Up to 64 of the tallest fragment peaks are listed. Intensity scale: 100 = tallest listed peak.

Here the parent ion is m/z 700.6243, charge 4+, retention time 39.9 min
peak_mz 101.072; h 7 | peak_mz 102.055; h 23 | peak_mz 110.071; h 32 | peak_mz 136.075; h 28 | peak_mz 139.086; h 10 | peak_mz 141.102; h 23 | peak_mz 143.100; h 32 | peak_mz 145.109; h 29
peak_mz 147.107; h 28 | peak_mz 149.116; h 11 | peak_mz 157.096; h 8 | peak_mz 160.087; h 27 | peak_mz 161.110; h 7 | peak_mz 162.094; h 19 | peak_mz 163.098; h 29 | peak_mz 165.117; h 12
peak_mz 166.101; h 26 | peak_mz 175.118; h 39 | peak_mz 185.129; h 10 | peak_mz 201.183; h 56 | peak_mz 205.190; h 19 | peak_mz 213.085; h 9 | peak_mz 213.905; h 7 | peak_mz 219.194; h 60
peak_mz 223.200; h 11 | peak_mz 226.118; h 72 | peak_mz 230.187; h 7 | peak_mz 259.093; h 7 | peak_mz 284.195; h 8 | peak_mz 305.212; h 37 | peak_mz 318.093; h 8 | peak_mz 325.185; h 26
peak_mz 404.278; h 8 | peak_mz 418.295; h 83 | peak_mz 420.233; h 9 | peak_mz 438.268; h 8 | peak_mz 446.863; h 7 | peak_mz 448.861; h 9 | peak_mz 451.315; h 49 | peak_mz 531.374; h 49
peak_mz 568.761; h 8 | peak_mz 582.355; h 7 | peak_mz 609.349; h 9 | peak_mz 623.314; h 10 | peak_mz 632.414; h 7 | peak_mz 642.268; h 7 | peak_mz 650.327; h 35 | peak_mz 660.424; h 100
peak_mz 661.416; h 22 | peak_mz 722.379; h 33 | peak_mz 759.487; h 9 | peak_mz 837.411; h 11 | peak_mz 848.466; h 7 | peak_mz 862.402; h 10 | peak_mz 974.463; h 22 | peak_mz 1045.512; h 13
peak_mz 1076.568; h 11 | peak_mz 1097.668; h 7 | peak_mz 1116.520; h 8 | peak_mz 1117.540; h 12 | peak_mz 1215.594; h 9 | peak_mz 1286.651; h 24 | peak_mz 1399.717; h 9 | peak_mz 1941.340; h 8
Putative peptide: (+304.21)-LLEVSDDPQVIAVAAHDVGEYVR
Reliability: confident, 99%
Also possible: none in contention
Modifications: an iTRAQ 8-plex tag on the N-terminus
Molecular formula: C117[13C]7H199N32[15N]O40
Monoisotopic mass: 2798.4757 Da
Mass error: -2.7 ppm
Bonds covered: 15 of 22
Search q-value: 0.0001
Observed mass: 2798.468 Da
Stretches of unproven order: S5-D7, P8-V10, G19-V22
Peak labels:
  660.424 b3
  418.295 b1
  531.374 b2
  175.118 y1
  305.212 whole tag
  722.379 y6
  110.071 H immonium
  136.075 Y immonium
  325.185 int(PQV)
  1286.651 y12
  102.055 E immonium
  974.463 y8
  1045.512 y9
  1076.568 b7
  837.411 y7
  623.314 y5
  420.233 y3-NH3
  1399.717 y13
  759.487 b4
  1215.594 y11
  1116.520 y10
  438.268 int(PQVI)
  284.195 int(VIA)
  318.093 int(SDD)
  632.414 a3
  101.072 Q immonium

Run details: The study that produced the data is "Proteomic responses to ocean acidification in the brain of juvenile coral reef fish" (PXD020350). The origin of the sample is Acanthochromis polyacanthus. Proteins were cut into peptides with trypsin. MS used: Q Exactive HF.